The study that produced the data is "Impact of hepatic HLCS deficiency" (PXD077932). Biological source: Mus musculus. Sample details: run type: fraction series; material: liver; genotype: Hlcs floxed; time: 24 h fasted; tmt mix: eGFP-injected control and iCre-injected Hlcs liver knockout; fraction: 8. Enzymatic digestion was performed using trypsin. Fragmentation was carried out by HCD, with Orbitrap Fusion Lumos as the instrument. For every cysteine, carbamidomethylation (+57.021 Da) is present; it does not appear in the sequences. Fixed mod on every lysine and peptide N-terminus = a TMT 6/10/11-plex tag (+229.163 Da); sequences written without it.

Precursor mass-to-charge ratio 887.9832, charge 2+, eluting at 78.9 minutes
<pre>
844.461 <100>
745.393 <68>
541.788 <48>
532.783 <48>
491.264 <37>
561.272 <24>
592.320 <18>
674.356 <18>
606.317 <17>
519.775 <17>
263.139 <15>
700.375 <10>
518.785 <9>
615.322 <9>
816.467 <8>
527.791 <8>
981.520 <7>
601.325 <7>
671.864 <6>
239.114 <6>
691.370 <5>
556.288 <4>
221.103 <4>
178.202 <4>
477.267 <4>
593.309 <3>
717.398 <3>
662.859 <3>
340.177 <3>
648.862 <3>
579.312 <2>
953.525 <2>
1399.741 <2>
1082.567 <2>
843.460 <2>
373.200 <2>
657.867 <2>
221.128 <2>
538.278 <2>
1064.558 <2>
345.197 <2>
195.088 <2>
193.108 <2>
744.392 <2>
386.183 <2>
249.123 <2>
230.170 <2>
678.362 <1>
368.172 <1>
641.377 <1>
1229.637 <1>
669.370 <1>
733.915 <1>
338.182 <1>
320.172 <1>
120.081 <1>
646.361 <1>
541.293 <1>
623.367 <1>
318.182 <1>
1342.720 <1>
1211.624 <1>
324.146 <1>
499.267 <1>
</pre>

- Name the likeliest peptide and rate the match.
  DTDIAVHTFLGIPF
Probability: 0.99

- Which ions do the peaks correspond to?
  b6 844.461
b5 745.393
b8^2+ 541.788
b8-18^2+ 532.783
b7^2+ 491.264
b3 561.272
b4 674.356
b9-18^2+ 606.317
y2 263.139
b11^2+ 700.375
b9^2+ 615.322
a6 816.467
b7 981.520
b10^2+ 671.864
internal HT 239.114
b11-18^2+ 691.370
internal HT-18 221.103
a5 717.398
b10-18^2+ 662.859
a7 953.525
b11 1399.741
b8 1082.567
internal TF-28 221.128
b8-18 1064.558
b1 345.197
internal HTF 386.183
internal TF 249.123
intact tag 230.170
internal HTF-18 368.172
b9 1229.637
internal VHT 338.182
internal VHT-18 320.172
imm F 120.081
a4 646.361
internal FLG 318.182
b10 1342.720
b9-18 1211.624
internal HTFL 499.267

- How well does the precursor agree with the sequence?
  Theoretical m/z 887.9825; mass error +0.8 ppm.